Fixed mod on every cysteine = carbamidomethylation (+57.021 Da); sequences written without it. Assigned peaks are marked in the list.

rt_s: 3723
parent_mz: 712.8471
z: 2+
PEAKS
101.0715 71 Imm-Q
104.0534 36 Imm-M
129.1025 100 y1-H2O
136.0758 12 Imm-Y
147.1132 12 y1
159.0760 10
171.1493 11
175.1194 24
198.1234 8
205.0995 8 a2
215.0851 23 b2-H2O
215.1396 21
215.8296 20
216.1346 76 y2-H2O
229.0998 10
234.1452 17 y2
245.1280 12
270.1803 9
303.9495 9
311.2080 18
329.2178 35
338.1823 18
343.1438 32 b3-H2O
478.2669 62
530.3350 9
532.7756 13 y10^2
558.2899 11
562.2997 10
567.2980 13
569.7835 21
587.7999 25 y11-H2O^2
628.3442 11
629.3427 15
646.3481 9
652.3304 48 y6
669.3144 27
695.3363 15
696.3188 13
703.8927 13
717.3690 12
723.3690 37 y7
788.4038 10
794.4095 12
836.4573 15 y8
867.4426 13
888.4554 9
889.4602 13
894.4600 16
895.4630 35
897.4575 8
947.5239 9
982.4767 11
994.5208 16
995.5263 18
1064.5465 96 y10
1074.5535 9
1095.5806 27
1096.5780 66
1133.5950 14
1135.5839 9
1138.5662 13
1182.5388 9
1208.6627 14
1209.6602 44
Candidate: MTQPMIAPYSASK, very strong
Modifications: none; Molecular formula: C62H101N15O19S2; Calculated mass: 1423.6840 Da; Precursor mass error: -3.0 ppm; Matched intensity: 43%; Organism: Mus musculus; Observed mass: 1423.680 Da

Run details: The biological material was derived from Mus musculus. Conditions of this sample: genotype: wild type; health: healthy. Protease for the digest: trypsin. Data were collected with HCD fragmentation on Q Exactive HF-X.